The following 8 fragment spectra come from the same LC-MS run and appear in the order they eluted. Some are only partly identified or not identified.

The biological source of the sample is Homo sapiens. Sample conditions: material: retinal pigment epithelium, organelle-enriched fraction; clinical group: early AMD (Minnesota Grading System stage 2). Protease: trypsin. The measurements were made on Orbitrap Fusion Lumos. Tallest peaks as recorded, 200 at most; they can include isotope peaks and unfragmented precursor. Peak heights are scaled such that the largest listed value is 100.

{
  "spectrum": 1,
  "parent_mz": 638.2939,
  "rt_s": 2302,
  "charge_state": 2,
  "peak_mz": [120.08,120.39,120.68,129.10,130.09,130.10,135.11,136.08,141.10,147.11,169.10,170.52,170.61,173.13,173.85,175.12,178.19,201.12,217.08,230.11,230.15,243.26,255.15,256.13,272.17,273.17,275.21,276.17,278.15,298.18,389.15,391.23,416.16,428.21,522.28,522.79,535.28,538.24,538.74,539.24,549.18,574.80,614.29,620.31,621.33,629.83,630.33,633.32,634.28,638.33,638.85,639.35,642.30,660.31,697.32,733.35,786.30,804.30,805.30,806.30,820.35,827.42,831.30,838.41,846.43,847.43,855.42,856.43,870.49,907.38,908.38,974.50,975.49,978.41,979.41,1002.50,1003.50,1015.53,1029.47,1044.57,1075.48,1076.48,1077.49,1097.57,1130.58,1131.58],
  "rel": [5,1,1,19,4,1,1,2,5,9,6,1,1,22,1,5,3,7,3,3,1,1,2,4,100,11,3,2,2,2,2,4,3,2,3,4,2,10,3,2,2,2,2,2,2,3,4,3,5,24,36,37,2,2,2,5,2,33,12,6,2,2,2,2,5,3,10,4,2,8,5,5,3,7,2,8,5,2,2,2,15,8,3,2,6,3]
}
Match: SLPASC[+57.0215]C[+57.0215]IDPR (confidence 0.99)
Species: Homo sapiens
Annotation: 141.10 = int(PA-CO), 169.10 = int(PA), 173.13 = a2+, 175.12 = y1+, 201.12 = b2+, 255.15 = y2-NH3+, 256.13 = int(PAS), 272.17 = y2+, 273.17 = y2+ M+1, 298.18 = b3+, 389.15 = int(C[+57.0215]ID), 416.16 = int(PASC[+57.0215]), 538.24 = y9++, 538.74 = y9++ M+1, 539.24 = y9++ M+2, 642.30 = y5-H2O+, 660.31 = y5+, 820.35 = y6+, 907.38 = y7+, 908.38 = y7+ M+1, 978.41 = y8+, 979.41 = y8+ M+1, 1075.48 = y9+, 1076.48 = y9+ M+1

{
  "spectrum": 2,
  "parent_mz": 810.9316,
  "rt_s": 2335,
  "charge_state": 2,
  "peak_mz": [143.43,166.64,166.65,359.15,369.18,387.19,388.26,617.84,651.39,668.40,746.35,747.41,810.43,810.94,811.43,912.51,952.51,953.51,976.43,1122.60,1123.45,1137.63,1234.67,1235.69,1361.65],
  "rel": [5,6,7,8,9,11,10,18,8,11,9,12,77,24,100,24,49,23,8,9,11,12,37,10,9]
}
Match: KEEPPQPQLAN[+0.9840]GALK (confidence 0.90)
Species: Homo sapiens
Annotation: 369.18 = b3-H2O+, 387.19 = b3+, 388.26 = y4+, 617.84 = y12++, 912.51 = y9+, 1137.63 = y11+, 1234.67 = y12+, 1361.65 = b13+

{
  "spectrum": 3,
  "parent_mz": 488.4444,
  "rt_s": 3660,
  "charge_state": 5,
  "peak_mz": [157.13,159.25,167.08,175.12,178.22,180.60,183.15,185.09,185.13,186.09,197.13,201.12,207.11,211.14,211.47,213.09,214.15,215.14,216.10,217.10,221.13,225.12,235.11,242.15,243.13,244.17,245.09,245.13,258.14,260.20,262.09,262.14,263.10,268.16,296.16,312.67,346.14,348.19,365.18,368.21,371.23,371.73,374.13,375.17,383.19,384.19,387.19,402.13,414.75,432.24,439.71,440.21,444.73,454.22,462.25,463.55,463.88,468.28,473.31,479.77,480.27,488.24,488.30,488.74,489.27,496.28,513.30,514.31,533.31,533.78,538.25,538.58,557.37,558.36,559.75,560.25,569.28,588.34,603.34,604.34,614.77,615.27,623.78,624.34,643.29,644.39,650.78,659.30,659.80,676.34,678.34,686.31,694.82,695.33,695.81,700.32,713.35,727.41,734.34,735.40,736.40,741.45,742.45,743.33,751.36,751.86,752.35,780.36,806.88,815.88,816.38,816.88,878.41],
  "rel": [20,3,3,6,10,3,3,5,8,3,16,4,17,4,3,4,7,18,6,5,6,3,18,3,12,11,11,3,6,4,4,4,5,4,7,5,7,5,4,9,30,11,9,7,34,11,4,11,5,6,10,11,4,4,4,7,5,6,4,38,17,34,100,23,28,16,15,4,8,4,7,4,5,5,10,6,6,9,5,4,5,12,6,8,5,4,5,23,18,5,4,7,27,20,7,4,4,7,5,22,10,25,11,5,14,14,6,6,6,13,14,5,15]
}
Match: PGLDLQAIELAAQSNHHC[+57.0215]HAQK (confidence 0.99)
Species: Homo sapiens
Annotation: 258.14 = y2-NH3+, 268.16 = b3+, 365.18 = b4-H2O+, 383.19 = b4+, 384.19 = b4+ M+1, 463.55 = y12+++, 463.88 = y12+++ M+1, 468.28 = a5+, 496.28 = b5+, 559.75 = y9++, 560.25 = y9++ M+1, 614.77 = y10-H2O++, 615.27 = y10-NH3++, 623.78 = y10++, 624.34 = b6+, 643.29 = y5+, 650.78 = y11-NH3++, 659.30 = y11++, 659.80 = y11++ M+1, 678.34 = b7-NH3+, 686.31 = y12-NH3++, 694.82 = y12++, 751.36 = y13++, 751.86 = y13++ M+1, 780.36 = y6+, 806.88 = y14-H2O++, 815.88 = y14++, 816.38 = y14++ M+1, 816.88 = y14++ M+2

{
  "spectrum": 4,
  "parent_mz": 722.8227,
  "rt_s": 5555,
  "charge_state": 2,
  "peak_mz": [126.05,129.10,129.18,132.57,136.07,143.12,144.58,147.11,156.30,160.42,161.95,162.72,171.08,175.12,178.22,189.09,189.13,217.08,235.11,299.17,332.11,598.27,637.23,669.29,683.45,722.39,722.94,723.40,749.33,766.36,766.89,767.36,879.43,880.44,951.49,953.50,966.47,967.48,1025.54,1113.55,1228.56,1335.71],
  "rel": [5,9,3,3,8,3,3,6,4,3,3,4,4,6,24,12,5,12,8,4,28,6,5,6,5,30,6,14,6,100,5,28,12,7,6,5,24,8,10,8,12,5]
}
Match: none found

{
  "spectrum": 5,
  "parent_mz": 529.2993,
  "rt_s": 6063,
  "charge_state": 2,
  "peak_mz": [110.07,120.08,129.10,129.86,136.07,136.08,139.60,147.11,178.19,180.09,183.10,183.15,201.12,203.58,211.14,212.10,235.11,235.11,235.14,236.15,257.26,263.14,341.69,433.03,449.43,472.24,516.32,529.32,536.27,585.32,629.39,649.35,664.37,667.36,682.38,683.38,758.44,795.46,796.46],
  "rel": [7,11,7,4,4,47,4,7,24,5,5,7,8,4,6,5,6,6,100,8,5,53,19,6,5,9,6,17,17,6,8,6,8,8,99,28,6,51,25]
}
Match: YVLPLN[-17.0265]IDK (confidence 0.70); else something unlisted (confidence 0.30)
Annotation: 129.10 = y1-H2O+, 136.08 = imm Y, 147.11 = y1+, 183.15 = int(LP-CO), 211.14 = int(LP), 235.14 = a2+, 236.15 = a2+ M+1, 263.14 = b2+, 341.69 = y6++, 472.24 = y4+, 536.27 = int(PLN[-17.0265]ID), 585.32 = y5+, 664.37 = y6-H2O+, 682.38 = y6+, 683.38 = y6+ M+1, 795.46 = y7+, 796.46 = y7+ M+1

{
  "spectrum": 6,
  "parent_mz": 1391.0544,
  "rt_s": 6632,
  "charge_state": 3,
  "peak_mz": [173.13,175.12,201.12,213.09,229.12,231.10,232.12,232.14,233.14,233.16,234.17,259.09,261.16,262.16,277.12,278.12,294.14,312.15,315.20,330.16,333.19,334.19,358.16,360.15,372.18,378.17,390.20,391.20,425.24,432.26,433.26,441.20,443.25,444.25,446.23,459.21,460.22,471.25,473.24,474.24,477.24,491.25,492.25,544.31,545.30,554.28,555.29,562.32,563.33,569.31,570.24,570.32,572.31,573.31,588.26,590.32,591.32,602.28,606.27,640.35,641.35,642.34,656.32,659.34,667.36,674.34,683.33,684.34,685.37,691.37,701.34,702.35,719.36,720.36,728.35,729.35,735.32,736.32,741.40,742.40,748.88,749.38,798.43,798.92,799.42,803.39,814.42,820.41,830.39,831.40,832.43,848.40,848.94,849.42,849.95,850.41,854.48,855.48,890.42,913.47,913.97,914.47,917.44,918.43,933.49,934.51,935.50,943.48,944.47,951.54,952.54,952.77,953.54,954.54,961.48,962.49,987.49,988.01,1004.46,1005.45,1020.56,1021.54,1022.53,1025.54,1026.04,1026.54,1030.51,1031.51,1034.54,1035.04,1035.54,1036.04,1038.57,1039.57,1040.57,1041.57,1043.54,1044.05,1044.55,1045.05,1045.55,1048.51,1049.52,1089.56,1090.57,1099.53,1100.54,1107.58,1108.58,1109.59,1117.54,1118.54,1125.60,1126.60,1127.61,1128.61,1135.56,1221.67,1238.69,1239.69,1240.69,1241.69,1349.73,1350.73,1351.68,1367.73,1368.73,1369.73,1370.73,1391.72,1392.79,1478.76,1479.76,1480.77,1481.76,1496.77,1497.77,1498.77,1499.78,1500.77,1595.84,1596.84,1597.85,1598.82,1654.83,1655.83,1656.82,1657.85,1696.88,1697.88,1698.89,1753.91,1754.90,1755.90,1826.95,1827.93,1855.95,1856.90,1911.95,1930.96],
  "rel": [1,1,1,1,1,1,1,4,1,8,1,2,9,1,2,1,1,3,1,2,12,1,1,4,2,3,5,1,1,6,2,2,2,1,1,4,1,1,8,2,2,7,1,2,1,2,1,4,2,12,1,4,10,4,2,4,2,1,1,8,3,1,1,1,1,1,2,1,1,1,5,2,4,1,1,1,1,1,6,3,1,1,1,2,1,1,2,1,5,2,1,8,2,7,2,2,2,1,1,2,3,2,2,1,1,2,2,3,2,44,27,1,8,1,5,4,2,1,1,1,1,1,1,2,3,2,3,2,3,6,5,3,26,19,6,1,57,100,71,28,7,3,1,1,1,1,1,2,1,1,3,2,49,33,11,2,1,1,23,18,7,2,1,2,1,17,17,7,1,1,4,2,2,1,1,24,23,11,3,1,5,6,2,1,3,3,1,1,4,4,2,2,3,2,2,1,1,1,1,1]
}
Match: unassigned

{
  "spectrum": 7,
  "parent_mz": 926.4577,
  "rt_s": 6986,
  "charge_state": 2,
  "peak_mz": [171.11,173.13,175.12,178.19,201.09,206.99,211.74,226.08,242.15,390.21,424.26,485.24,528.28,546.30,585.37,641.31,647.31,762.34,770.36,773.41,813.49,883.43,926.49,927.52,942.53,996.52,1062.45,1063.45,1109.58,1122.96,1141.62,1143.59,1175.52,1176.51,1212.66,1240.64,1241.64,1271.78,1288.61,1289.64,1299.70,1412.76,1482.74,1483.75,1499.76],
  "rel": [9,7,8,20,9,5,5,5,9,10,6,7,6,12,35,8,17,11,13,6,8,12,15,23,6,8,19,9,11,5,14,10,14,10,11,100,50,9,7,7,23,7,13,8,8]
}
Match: SIYSLILGQDN[+0.9840]AADQSR (confidence 0.90)
Species: Homo sapiens
Annotation: 173.13 = a2+, 175.12 = y1+, 390.21 = y3+, 647.31 = y6+, 762.34 = y7+, 1062.45 = y10+, 1063.45 = y10+ M+1, 1175.52 = y11+, 1288.61 = y12+

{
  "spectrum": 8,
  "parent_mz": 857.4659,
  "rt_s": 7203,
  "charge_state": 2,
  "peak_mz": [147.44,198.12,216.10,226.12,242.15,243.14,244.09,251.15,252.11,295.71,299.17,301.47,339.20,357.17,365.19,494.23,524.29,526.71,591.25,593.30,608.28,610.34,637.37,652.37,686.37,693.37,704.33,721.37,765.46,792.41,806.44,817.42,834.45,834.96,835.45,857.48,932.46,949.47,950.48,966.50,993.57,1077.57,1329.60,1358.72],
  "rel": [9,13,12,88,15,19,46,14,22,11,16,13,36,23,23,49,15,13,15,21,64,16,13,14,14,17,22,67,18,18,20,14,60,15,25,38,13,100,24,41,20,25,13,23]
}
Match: LAHTTLTLAAVQDGFR (confidence 0.50); else something unlisted (confidence 0.50)
Annotation: 242.15 = int(AAV), 299.17 = int(AVQ), 494.23 = y4+, 524.29 = b5+, 637.37 = b6+, 704.33 = y6-NH3+, 721.37 = y6+, 792.41 = y7+, 993.57 = b10+, 1077.57 = y10+